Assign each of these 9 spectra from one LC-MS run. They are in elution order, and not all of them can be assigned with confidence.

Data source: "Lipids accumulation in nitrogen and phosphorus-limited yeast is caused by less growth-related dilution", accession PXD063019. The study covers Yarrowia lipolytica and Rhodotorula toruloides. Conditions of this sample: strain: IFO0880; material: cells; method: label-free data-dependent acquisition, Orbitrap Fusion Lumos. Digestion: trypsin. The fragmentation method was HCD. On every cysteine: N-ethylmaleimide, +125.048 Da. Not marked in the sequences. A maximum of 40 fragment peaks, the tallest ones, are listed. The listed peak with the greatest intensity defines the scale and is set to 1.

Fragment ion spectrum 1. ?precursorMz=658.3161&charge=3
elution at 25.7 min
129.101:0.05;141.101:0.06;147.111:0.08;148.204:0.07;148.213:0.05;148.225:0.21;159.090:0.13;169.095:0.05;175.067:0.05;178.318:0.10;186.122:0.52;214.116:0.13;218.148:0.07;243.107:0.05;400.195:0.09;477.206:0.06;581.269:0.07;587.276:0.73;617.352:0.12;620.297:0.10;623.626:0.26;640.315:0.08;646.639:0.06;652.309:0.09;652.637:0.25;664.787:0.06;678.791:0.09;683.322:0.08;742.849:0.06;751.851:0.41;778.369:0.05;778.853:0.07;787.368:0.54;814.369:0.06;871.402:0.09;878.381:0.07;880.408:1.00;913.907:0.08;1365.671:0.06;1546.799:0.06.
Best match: NVWAHSHGEQGH(ox)SLAQAK
Posterior probability: 35%
Other candidates: NVWAHSH(ox)GEQGHSLAQAK (prob. 30%)
These differ only in where the modification sits.
Identified fragments (top candidate): 129.10 = y1-H2O, 147.11 = y1, 159.09 = immonium W, 186.12 = a2, 214.12 = b2, 218.15 = y2, 400.20 = b3, 587.28 = y16 3+, 617.35 = y6, 620.30 = y17 3+, 652.31 = precursor-H2O 3+, 652.64 = precursor-NH3 3+, 678.79 = b12 2+, 683.32 = y13 2+, 742.85 = y14-H2O 2+, 751.85 = y14 2+, 778.37 = y15-H2O 2+, 778.85 = b14 2+, 787.37 = y15 2+, 814.37 = b15 2+, 880.41 = y16 2+, 913.91 = b17 2+

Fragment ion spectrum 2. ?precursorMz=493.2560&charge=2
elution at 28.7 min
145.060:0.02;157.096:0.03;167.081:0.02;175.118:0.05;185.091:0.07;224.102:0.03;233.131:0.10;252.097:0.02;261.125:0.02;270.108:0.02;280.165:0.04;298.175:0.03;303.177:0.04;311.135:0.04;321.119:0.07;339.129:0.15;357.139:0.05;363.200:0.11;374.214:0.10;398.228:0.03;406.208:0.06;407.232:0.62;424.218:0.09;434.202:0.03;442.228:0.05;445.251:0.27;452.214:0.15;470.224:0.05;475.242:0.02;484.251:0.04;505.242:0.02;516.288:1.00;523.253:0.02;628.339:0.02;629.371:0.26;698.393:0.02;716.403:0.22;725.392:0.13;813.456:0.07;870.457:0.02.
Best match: N(deam)GPSIAAAQR
Posterior probability: 99%
Other candidates: nothing close
Calculated mass: 984.4989 Da
Share of listed intensity explained: 82%
Identified fragments: 145.06 = a2, 157.10 = internal-PS-CO, 167.08 = internal-PS-H2O, 175.12 = y1, 185.09 = internal-PS, 252.10 = b3-H2O, 270.11 = b3, 280.17 = internal-PSI-H2O, 298.18 = internal-PSI, 303.18 = y2, 339.13 = b4-H2O, 357.14 = b4, 374.21 = y3, 398.23 = y8-H2O 2+, 407.23 = y8 2+, 442.23 = a5, 445.25 = y4, 452.21 = b5-H2O, 470.22 = b5, 484.25 = precursor-H2O 2+, 516.29 = y5, 523.25 = b6-H2O, 629.37 = y6, 698.39 = y7-H2O, 716.40 = y7, 813.46 = y8

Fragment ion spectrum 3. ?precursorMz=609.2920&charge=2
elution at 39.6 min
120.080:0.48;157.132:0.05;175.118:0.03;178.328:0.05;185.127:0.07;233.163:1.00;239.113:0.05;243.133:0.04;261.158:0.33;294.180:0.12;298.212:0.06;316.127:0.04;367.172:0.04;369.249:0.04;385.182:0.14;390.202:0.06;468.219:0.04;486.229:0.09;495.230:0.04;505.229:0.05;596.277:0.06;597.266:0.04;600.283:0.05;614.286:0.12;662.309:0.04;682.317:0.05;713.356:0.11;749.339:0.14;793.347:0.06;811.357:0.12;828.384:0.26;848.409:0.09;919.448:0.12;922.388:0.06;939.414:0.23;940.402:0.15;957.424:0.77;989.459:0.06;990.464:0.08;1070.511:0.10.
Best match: FLEDVQTHTQ
Posterior probability: 99%
Other candidates: nothing close
Calculated mass: 1216.5724 Da
Share of listed intensity explained: 78%
Cleavage: one end was not made by the enzyme
Identified fragments: 120.08 = immonium F, 233.16 = a2, 239.11 = internal-TH, 243.13 = internal-LE, 261.16 = b2, 367.17 = y3-H2O, 385.18 = y3, 390.20 = b3, 468.22 = y4-H2O, 486.23 = y4, 505.23 = b4, 596.28 = y5-H2O, 597.27 = y5-NH3, 600.28 = precursor-H2O 2+, 614.29 = y5, 713.36 = y6, 811.36 = y7-NH3, 828.38 = y7, 939.41 = y8-H2O, 940.40 = y8-NH3, 957.42 = y8, 1070.51 = y9

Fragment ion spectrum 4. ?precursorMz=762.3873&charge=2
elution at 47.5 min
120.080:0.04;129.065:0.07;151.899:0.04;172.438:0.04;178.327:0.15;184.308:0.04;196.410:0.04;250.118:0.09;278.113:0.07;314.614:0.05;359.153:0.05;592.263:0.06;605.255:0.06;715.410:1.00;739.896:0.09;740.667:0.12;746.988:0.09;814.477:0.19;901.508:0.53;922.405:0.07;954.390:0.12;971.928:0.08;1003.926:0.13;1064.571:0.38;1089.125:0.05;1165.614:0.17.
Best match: GAETTYSVPTGAITR
Posterior probability: 90%
Other candidates: nothing close
Calculated mass: 1522.7627 Da
Share of listed intensity explained: 64%
Cleavage: one end was not made by the enzyme
Identified fragments: 129.07 = b2, 359.15 = b4, 605.26 = b6-H2O, 715.41 = y7, 814.48 = y8, 901.51 = y9, 1064.57 = y10, 1165.61 = y11

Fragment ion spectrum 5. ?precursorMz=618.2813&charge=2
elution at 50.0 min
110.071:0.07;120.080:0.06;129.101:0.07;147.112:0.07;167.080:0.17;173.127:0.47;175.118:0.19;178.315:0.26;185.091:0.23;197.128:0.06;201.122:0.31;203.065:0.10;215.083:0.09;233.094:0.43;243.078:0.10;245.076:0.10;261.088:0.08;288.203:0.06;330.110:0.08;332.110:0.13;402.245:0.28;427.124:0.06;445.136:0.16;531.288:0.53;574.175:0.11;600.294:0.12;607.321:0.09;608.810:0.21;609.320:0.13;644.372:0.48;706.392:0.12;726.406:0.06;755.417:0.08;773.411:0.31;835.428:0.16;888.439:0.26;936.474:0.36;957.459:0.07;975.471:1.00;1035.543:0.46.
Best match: EMSDELENLR
Posterior probability: 99%
Other candidates: nothing close
Calculated mass: 1234.5500 Da
Share of listed intensity explained: 55%
Cleavage: one end was not made by the enzyme
Identified fragments: 175.12 = y1, 203.07 = internal-SD, 233.09 = a2, 243.08 = b2-H2O, 245.08 = internal-DE, 261.09 = b2, 288.20 = y2, 330.11 = b3-H2O, 332.11 = internal-SDE, 402.25 = y3, 445.14 = b4-H2O, 531.29 = y4, 574.18 = b5-H2O, 644.37 = y5, 773.41 = y6, 888.44 = y7, 957.46 = y8-H2O, 975.47 = y8

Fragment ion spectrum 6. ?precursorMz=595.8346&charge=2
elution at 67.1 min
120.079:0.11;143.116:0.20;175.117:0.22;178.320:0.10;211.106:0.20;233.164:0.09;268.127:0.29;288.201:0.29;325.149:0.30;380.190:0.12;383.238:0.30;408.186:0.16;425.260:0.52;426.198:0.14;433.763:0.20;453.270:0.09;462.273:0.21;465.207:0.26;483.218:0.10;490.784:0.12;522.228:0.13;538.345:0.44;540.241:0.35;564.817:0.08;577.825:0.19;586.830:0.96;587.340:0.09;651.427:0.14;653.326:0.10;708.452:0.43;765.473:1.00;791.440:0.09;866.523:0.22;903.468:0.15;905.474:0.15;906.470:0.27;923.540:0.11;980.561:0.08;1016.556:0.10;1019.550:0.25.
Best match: LN(-nh3)GGTGGLLHLR
Posterior probability: 75%
Other candidates: nothing close
Identified fragments: 175.12 = y1, 211.11 = b2, 268.13 = b3, 288.20 = y2, 325.15 = b4, 383.24 = y7 2+, 408.19 = b5-H2O, 425.26 = y3, 426.20 = b5, 433.76 = y8 2+, 453.27 = y9-H2O 2+, 462.27 = y9 2+, 465.21 = b6-H2O, 483.22 = b6, 490.78 = y10 2+, 522.23 = b7-H2O, 538.35 = y4, 540.24 = b7, 586.83 = precursor-H2O 2+, 651.43 = y5, 653.33 = b8, 708.45 = y6, 765.47 = y7, 866.52 = y8, 903.47 = b10, 923.54 = y9, 980.56 = y10, 1016.56 = b11

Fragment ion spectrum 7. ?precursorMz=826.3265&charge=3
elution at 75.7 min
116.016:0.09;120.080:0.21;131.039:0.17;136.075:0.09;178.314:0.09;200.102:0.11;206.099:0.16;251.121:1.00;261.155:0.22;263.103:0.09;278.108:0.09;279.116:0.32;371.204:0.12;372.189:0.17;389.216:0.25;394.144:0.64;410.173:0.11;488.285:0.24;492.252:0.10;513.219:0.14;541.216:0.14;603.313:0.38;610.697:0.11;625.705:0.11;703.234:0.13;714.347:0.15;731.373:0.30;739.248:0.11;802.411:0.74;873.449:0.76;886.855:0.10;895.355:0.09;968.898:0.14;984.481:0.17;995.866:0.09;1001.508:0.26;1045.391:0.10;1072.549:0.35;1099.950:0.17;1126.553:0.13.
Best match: MFDFFGNDSYQAQAAQDVQNK and an iron(III) ion in place of three protons (+52.911 Da), position not fixed by the fragments
Posterior probability: 90%
Other candidates: nothing close
Identified fragments: 120.08 = immonium F, 136.08 = immonium Y, 200.10 = internal-QA, 251.12 = a2, 261.16 = y2, 263.10 = internal-FD, 279.12 = b2, 371.20 = y3-H2O, 372.19 = y3-NH3, 389.22 = y3, 394.14 = b3, 410.17 = internal-FDF, 488.29 = y4, 492.25 = y9-H2O 2+, 513.22 = a4, 541.22 = b4, 603.31 = y5, 714.35 = y6-NH3, 731.37 = y6, 802.41 = y7, 873.45 = y8, 886.86 = y16-NH3 2+, 895.36 = y16 2+, 968.90 = y17 2+, 984.48 = y9-NH3, 1001.51 = y9, 1072.55 = y10, 1099.95 = y19 2+

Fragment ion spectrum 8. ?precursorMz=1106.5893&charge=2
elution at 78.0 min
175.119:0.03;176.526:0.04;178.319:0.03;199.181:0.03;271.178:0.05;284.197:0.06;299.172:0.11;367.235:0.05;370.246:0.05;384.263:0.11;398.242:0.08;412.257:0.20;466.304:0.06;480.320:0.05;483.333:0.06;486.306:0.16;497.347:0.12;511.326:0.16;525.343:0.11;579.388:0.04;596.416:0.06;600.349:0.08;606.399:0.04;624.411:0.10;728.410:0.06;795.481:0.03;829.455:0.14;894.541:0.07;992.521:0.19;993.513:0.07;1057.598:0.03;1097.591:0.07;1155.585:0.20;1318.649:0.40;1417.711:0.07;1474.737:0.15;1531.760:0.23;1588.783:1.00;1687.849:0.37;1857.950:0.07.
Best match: ILGAGLVGGGVYYYTQNPTLR
Posterior probability: 99%
Other candidates: nothing close
Calculated mass: 2211.1688 Da
Share of listed intensity explained: 88%
Cleavage: one end was not made by the enzyme
Identified fragments: 175.12 = y1, 199.18 = a2, 271.18 = y2-NH3, 284.20 = b3, 299.17 = internal-LGAG, 384.26 = a5, 412.26 = b5, 486.31 = y4, 497.35 = a6, 525.34 = b6, 596.42 = a7, 600.35 = y5, 606.40 = b7-H2O, 624.41 = b7, 728.41 = y6, 795.48 = b10, 829.46 = y7, 894.54 = b11, 992.52 = y8, 993.51 = y19 2+, 1057.60 = b12, 1097.59 = precursor-H2O 2+, 1155.59 = y9, 1318.65 = y10, 1417.71 = y11, 1474.74 = y12, 1531.76 = y13, 1588.78 = y14, 1687.85 = y15, 1857.95 = y17

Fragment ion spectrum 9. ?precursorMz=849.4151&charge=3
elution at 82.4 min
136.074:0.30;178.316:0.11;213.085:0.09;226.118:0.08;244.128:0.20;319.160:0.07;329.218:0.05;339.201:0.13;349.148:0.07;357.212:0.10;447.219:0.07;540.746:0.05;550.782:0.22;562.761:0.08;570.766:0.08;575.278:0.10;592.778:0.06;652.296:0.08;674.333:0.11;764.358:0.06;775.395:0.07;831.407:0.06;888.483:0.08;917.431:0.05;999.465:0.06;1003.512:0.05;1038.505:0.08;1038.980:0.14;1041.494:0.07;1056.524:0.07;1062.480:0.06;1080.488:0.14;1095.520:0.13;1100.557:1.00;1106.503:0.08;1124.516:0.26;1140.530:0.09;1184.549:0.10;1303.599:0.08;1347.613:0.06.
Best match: AATLINEVYGQYVPDLTVQQGDK + an aluminium ion in place of three protons (+23.958 Da) (site open)
Posterior probability: 90%
Other candidates: nothing close
Identified fragments: 136.07 = immonium Y, 213.09 = internal-PD, 226.12 = b3-H2O, 244.13 = b3, 319.16 = y3, 329.22 = a4, 339.20 = b4-H2O, 349.15 = internal-YGQ, 357.21 = b4, 447.22 = y4, 550.78 = y10 2+, 575.28 = y5, 775.40 = y7, 888.48 = y8, 999.47 = b9, 1003.51 = y9, 1038.98 = y18 2+, 1095.52 = y19 2+, 1100.56 = y10, 1184.55 = b11, 1347.61 = b12